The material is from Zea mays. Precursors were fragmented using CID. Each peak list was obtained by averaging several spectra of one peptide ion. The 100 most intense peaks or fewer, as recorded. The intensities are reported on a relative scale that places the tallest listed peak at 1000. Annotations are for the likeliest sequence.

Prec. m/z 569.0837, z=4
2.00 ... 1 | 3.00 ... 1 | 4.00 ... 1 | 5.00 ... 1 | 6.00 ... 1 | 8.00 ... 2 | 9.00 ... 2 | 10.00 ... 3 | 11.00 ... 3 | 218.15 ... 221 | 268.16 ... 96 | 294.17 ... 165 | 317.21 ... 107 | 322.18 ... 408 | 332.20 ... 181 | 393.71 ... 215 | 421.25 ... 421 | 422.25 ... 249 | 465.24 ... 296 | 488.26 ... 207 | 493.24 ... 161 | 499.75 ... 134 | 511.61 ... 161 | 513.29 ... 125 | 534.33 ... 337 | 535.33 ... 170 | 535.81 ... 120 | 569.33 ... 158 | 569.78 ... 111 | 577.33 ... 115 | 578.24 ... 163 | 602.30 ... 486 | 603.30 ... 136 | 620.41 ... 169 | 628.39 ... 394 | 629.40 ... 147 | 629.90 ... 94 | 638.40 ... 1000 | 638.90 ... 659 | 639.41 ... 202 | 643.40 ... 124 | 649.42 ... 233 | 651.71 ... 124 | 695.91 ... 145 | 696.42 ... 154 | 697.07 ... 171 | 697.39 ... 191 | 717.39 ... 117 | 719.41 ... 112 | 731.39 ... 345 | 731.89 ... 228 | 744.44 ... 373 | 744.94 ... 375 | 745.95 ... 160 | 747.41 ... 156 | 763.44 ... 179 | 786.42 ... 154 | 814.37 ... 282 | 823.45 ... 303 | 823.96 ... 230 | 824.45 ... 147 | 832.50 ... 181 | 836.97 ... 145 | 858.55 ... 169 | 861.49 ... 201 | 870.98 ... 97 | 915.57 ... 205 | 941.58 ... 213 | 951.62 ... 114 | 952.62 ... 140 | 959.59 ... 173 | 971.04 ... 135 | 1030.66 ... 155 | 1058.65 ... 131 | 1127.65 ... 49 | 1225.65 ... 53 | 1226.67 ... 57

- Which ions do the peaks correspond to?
  218.15 [y2], 317.21 [y3], 322.18 [b3], 393.71 [b7(2+)], 421.25 [b4], 422.25 [int. PARP], 465.24 [int. VLHD], 499.75 [b9(2+)], 511.61 [b14(3+)], 534.33 [b5], 535.33 [int. PARPL], 628.39 [y6], 629.40 [y6 13C], 638.40 [y12(2+)], 638.90 [y12(2+) 13C], 639.41 [y12(2+) 13C2], 695.91 [y13(2+)], 696.42 [y13(2+) 13C], 697.07 [y19(3+)], 697.39 [y19(3+) 13C], 744.44 [y14(2+)], 744.94 [y14(2+) 13C], 786.42 [b7], 823.45 [b15(2+)], 823.96 [b15(2+) 13C], 824.45 [b15(2+) 13C2], 951.62 [y9]

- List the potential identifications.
  AIHVLHDPDPARPLLPLTVAK (99%)

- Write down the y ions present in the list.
  y2, y3, y6, y9, y12, y13, y14 and y19.

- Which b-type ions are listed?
  b3, b4, b5, b7, b9, b14 and b15.

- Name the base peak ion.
  m/z 638.40, ion y12(2+), the last 12 residues (PARPLLPLTVAK), charge 2+.